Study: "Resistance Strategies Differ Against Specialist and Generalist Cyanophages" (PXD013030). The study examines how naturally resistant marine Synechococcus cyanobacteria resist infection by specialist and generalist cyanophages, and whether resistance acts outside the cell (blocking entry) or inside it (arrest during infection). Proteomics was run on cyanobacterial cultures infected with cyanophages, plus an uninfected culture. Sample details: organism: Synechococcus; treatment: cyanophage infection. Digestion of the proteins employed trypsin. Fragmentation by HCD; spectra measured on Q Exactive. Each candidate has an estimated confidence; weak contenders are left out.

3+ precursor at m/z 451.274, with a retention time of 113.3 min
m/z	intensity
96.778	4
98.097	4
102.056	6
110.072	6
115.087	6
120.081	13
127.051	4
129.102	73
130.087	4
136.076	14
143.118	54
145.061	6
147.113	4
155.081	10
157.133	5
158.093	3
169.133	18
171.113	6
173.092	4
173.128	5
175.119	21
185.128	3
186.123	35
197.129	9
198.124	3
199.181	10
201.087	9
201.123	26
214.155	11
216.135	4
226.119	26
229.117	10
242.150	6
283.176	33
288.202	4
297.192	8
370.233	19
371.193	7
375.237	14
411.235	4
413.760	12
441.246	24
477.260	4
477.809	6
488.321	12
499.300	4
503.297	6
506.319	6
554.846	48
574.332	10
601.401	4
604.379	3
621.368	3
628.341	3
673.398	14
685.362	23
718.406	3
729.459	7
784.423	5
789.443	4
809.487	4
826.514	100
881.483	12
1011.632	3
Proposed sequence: GSVPGKPGALLSIR
Reliability: 99%
Modifications: none; Calculated mass: 1350.7983 Da; Matched intensity: 41%; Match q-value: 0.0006; Observed mass: 1350.800 Da
Ion assignments:
b2-H2O: 127.051
b2: 145.061
y1-NH3: 158.093
y1: 175.119
a3: 216.135
b3-H2O: 226.119
GAL internal: 242.150
PGK internal: 283.176
y2: 288.202
y11^3: 370.233
y3: 375.237
y8^2: 413.760
y9^2: 477.809
y4: 488.321
y10^2: 506.319
y11^2: 554.846
y5: 601.401
y12^2: 604.379
y7: 729.459
y8-NH3: 809.487
y8: 826.514
y10: 1011.632